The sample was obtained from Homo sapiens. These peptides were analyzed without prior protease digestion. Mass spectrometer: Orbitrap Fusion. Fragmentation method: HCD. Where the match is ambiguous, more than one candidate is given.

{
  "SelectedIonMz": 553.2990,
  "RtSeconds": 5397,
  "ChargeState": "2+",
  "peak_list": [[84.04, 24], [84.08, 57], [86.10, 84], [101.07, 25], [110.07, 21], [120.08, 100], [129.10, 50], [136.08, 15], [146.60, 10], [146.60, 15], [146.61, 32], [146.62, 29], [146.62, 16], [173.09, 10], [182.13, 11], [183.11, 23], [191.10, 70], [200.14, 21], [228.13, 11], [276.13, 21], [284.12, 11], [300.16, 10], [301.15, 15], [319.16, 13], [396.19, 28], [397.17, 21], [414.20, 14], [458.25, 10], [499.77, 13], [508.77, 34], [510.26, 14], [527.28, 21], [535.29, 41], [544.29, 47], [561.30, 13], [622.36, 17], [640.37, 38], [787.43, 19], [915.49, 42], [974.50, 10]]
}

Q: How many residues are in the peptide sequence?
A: It has 10 residues.

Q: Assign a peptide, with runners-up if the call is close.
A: QVADILFQTA (prob. 0.99)

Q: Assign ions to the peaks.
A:
84.04: imm(Q-NH3)
86.10: imm(L/I)
101.07: a1+
120.08: imm(F)
173.09: y2-H2O+
191.10: y2+
200.14: a2+
228.13: b2+
276.13: int(FQ)
300.16: int(ADI)
301.15: y3-H2O+
319.16: y3+
396.19: b4-H2O+
397.17: b4-NH3+
414.20: b4+
510.26: b5-NH3+
527.28: b5+
544.29: parent-H2O++
561.30: y5-H2O+
622.36: b6-H2O+
640.37: b6+
787.43: b7+
915.49: b8+